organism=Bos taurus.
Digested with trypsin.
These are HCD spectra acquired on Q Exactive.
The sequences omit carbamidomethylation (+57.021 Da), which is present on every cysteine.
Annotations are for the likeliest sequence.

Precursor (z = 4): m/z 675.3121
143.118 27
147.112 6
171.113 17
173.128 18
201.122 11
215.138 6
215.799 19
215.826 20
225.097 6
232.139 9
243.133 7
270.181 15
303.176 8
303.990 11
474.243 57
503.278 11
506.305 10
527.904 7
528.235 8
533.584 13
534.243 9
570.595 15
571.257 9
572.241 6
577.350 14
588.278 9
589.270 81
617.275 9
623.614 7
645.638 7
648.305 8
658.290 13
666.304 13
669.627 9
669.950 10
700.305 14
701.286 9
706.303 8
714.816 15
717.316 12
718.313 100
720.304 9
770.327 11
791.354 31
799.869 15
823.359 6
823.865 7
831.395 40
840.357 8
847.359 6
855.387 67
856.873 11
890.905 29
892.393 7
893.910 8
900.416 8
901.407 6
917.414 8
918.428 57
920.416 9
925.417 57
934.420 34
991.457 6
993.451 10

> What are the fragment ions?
{"143.118": "a2", "171.113": "b2", "173.128": "int(SL-CO)", "201.122": "int(SL)", "215.138": "int(LE-CO)", "232.139": "y2", "243.133": "int(LE)", "270.181": "b3", "303.176": "y3", "474.243": "y5", "506.305": "b5", "527.904": "b16+++", "528.235": "b16+++ isotope", "570.595": "b17+++", "572.241": "y6-NH3", "577.350": "b6", "589.270": "y6", "700.305": "y7-H2O", "701.286": "y7-NH3", "718.313": "y7", "791.354": "b16++", "831.395": "y8", "855.387": "b17++", "890.905": "b18++", "900.416": "y9-H2O", "901.407": "y9-NH3", "918.428": "y9", "925.417": "b19-H2O++", "934.420": "b19++", "993.451": "b10"}

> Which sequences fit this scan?
#1 AVVVHAGEDDM[Oxidation]GRGGNQASLEN[Deamidated]GNAGR - 95%

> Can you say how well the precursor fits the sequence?
The calculated m/z equals 675.3113; accordingly, the error equals +1.2 ppm.

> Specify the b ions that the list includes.
b2, b3, b5, b6, b10, b16, b17, b18 and b19.

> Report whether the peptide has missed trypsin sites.
After R13; 1 in total.

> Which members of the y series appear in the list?
y2, y3, y5, y6, y7, y8 and y9.